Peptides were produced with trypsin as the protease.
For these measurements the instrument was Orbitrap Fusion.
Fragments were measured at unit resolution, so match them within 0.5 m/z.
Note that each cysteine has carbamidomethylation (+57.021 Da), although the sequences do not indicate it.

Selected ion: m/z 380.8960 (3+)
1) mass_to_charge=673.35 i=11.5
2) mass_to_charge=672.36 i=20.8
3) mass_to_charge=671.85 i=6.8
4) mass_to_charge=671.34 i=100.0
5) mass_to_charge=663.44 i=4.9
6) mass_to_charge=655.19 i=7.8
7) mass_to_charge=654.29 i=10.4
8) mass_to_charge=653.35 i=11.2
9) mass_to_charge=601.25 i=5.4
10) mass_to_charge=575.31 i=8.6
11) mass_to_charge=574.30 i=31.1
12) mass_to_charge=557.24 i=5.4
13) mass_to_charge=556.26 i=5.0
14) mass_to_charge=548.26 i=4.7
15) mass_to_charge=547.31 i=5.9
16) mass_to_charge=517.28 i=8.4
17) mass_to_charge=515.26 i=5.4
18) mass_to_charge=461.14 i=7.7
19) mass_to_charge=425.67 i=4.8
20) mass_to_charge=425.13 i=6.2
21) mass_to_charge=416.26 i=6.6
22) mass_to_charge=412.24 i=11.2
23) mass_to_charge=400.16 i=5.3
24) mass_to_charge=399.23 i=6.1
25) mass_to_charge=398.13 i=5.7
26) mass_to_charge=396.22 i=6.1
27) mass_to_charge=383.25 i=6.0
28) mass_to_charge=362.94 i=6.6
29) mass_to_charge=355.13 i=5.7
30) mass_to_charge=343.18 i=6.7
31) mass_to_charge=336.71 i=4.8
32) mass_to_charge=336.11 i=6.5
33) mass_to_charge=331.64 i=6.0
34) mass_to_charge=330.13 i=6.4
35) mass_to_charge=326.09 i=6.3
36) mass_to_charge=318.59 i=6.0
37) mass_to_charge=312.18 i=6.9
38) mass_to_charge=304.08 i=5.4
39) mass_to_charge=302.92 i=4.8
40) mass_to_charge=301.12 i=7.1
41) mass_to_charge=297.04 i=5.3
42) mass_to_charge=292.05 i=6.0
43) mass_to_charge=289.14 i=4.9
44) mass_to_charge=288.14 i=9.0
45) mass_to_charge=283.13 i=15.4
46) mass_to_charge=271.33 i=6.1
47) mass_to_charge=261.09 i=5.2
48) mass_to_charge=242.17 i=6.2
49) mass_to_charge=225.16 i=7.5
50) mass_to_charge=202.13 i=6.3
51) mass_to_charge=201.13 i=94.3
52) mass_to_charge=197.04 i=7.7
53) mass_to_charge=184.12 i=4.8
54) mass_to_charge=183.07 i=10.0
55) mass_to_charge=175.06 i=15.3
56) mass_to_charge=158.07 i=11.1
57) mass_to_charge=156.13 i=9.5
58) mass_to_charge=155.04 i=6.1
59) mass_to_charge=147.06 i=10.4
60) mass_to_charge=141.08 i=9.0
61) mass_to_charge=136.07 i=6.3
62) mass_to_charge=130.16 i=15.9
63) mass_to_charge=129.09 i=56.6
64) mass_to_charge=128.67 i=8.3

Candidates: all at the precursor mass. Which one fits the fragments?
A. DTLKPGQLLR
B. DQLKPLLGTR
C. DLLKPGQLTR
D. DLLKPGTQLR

Candidate D. Matched b and y ions: 4 for A, 2 for B, 7 for C and 9 for D.

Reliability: 99%
Identified fragments:
ion	m/z
y1	175.06
y2	288.14
y3	416.26
y4	517.28
y5	574.30
y6	671.34
y6 2+	336.11
y1-NH3	158.07
y3-NH3	399.23
y6-H2O	653.35
a2	201.13
y5 13C	575.31